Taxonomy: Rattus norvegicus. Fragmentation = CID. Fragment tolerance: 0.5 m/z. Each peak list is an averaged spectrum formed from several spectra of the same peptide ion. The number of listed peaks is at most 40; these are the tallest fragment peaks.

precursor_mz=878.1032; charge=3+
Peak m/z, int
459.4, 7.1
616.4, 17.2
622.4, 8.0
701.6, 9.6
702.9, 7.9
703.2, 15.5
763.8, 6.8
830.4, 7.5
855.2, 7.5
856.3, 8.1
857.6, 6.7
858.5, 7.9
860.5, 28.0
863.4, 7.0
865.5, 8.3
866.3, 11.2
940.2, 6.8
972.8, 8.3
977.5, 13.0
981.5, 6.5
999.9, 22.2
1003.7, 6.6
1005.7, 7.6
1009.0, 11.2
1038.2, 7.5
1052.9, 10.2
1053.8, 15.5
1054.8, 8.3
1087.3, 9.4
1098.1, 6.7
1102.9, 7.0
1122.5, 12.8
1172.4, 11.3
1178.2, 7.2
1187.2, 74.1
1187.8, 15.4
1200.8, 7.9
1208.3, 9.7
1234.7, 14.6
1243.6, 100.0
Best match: LTTIELSDDFDEYIM[+15.9949]TIEQVIK
Posterior probability: 90%
Other candidates: n/a
Formula: C117H186N24O42S | Calculated monoisotopic mass: 2631.2877 Da | Backbone bonds with an ion: 8 of 21 | Protein: Complement C3 (C3, P01026) | Residues: 1549-1570
Fragment ions: b21^2 = 1243.6 | b20^2 = 1187.2 | b17-H2O^2 = 999.9 | y5 = 616.4 | b21-H2O^2 = 1234.7 | y8 = 977.5 | b17^2 = 1009.0 | y20-H2O^2 = 1200.8 | y17^2 = 1038.2 | y7 = 830.4 | b20-H2O^2 = 1178.2 | y18^2 = 1102.9 | y16^2 = 981.5